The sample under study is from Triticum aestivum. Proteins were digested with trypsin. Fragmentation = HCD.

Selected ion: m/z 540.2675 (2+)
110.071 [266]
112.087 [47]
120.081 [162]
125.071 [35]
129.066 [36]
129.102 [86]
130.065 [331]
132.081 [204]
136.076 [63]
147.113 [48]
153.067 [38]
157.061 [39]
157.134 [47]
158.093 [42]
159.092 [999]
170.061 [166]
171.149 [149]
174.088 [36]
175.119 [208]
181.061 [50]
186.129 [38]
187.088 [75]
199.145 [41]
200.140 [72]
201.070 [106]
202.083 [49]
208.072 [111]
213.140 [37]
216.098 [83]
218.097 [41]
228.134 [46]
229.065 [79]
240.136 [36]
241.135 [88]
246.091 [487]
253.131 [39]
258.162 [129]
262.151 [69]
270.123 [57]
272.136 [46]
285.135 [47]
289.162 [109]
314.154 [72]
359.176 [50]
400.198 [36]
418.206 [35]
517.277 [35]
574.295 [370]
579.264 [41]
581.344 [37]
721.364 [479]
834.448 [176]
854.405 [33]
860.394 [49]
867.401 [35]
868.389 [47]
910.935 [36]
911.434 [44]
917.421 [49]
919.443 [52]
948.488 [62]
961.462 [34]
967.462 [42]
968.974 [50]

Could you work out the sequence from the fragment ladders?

The precursor at m/z 540.2675 with charge 2+ has a neutral mass of 1078.520 Da.

Series: y; read from: C-terminus; start: water plus a proton (19.018):
y1 175.119: +156.101 = R
y2 289.162: +114.043 = N
y3 418.206: +129.044 = E
y4 517.277: +99.071 = V
y5 574.295: +57.018 = G
y6 721.364: +147.069 = F
y7 834.448: +113.084 = L/I
y8 948.488: +114.040 = N
From the last y ion to the intact peptide (MH+): 131.04 = M

b series, reading in from the N-terminus, initial value a proton (1.007):
b2 246.091: +245.084 = a gap (could be M + N, in either order)
b3 359.176: +113.085 = L/I

With a calculated mass of 1078.523 Da, MNIFGVENR is the matched peptide. Caveat: nothing in these steps tells L from I.

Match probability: 0.99
Marked peaks:
246.091 → b2+
721.364 → y6+
574.295 → y5+
175.119 → y1+
834.448 → y7+
120.081 → F immonium
289.162 → y2+
229.065 → b2-NH3+
948.488 → y8+
359.176 → b3+
112.087 → R-NH3 immonium
272.136 → y2-NH3+
158.093 → y1-NH3+
218.097 → a2+
400.198 → y3-H2O+
418.206 → y3+
517.277 → y4+